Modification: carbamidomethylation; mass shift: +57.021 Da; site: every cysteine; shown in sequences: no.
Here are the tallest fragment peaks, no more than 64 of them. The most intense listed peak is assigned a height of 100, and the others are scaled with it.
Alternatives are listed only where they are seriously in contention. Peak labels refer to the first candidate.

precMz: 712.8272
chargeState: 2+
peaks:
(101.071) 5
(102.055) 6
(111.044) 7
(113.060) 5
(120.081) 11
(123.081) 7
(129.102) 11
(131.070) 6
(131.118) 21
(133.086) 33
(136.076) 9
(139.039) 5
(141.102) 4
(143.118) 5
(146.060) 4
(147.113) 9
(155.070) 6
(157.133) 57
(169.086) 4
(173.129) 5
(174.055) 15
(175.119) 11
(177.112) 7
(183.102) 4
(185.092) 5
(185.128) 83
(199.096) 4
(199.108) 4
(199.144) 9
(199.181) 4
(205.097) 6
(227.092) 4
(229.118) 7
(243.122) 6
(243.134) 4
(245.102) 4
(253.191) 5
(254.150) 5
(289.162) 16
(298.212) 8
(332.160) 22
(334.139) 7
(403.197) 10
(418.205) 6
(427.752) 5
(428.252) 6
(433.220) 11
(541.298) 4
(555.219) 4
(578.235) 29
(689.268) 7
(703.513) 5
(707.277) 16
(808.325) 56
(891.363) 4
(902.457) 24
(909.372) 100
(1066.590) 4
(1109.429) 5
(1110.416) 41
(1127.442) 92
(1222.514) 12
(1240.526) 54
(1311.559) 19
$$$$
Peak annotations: {"y7": 909.372, "y8": 1127.442, "b2": 185.128, "a2": 157.133, "y6": 808.325, "y9": 1240.526, "y8-NH3": 1110.416, "y4": 578.235, "int IW(diox)": 332.160, "y10": 1311.559, "y5": 707.277, "y2": 289.162, "y9-H2O": 1222.514, "y1": 175.119, "int AIW(diox)": 403.197, "b3": 298.212, "y5-H2O": 689.268, "immonium E": 102.055, "y3": 418.205, "y8-H2O": 1109.429, "y7-H2O": 891.363, "y8-H2O++": 555.219}
Proposed peptide: IAIW(diox)TTECENR
P(correct): 90%
Modifications: dioxidation on W4; Elemental formula: C59H93N17O22S; Theoretical neutral mass: 1423.6402 Da; Explained intensity: 67%; Bond coverage: 10 of 10; Protein: Eukaryotic translation initiation factor 4E (EIF4E, P06730); Protein's organism: Homo sapiens; Precursor neutral mass: 1423.640 Da

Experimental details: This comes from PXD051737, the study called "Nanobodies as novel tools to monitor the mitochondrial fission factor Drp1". Material from Homo sapiens was analysed. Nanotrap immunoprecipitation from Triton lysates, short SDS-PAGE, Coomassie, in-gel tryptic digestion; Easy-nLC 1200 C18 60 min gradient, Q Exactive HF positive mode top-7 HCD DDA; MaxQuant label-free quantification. The sample: strain: U2OS; material: cell lysate pull-down (bound fraction); extract: nanotrap immunoprecipitation. Protease: trypsin. The instrument in this experiment was Q Exactive HF. Fragments with a clear isotope pattern were recalculated as singly charged ions.